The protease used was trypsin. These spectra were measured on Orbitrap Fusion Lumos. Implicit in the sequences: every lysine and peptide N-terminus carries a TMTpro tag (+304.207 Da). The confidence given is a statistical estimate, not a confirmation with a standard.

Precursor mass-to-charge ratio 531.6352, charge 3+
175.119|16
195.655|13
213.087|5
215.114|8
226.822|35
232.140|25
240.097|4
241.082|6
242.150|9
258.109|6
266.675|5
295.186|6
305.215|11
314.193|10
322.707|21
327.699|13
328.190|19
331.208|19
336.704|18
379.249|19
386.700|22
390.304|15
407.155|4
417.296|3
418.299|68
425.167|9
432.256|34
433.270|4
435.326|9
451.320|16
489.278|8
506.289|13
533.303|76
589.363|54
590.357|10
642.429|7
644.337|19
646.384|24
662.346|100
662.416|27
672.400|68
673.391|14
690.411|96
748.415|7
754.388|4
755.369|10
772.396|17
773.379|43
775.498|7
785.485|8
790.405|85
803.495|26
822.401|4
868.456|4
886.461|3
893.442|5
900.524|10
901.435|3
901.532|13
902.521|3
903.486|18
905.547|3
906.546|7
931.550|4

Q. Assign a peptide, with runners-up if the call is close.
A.
1. INGTLQETTVGR	confident, 99%

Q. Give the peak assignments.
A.
175.119  y1
215.114  y2-NH3
232.140  y2
240.097  internal-QE-H2O
242.150  internal-LQ
258.109  internal-QE
305.215  tag ion
331.208  y3
386.700  y7-H2O^2
390.304  a1
418.299  b1
432.256  y4
533.303  y5
589.363  b3
644.337  y6-H2O
662.346  y6
662.416  a4
672.400  b4-H2O
690.411  b4
772.396  y7-H2O
773.379  y7-NH3
775.498  a5
785.485  b5-H2O
790.405  y7
803.495  b5
886.461  y8-NH3
903.486  y8
931.550  b6

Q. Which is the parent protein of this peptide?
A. DNA-directed RNA polymerase subunit beta' (rpoC, Q6MJ10), residues 552 to 563.

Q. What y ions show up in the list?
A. y1, y2, y3, y4, y5, y6, y7 and y8.

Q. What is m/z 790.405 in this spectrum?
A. The ion y7 accounts for m/z 790.405: the last 7 residues (QETTVGR), charge 1+.

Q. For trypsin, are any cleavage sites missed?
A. Missed cleavages: none.